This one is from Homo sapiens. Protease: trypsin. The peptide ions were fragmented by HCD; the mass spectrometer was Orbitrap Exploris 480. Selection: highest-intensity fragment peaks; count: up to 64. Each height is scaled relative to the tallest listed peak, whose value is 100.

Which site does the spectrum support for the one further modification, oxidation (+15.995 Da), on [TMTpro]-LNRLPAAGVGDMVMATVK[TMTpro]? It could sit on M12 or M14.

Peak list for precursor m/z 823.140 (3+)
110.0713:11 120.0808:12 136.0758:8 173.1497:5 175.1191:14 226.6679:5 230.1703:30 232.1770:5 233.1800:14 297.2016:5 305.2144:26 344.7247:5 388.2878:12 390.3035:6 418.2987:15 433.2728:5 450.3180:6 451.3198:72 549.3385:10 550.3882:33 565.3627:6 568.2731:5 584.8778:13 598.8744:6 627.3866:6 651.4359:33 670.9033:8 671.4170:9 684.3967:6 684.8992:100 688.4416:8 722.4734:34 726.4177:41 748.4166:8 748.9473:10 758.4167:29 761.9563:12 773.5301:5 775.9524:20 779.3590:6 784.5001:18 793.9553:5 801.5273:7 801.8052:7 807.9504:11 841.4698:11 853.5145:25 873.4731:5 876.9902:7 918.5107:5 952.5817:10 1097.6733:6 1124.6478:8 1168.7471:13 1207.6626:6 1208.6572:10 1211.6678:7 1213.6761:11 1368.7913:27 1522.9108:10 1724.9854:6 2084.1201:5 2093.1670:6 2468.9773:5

M12, not M14, is consistent with b12 2+ at 758.4167, b13 2+ at 807.9504 and y5 at 853.5145. The site of modification is M12; the peptide is [TMTpro]-LNRLPAAGVGDM[Oxidation]VMATVK[TMTpro].

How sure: very high, 99%
Interpreted peaks: 305.2144: intact tag, 344.7247: b3 2+, 390.3035: a1, 418.2987: b1, 451.3198: y1, 549.3385: b8 2+, 550.3882: y2, 598.8744: b9 2+, 627.3866: b10 2+, 651.4359: y3, 671.4170: b3-NH3, 684.8992: b11 2+, 688.4416: b3, 722.4734: y4, 758.4167: b12 2+, 773.5301: a4, 784.5001: b4-NH3, 801.5273: b4, 801.8052: parent-CH4SO 3+, 807.9504: b13 2+, 853.5145: y5, 873.4731: b14 2+, 952.5817: y6, 1097.6733: b8, 1207.6626: y9-CH4SO, 1368.7913: b11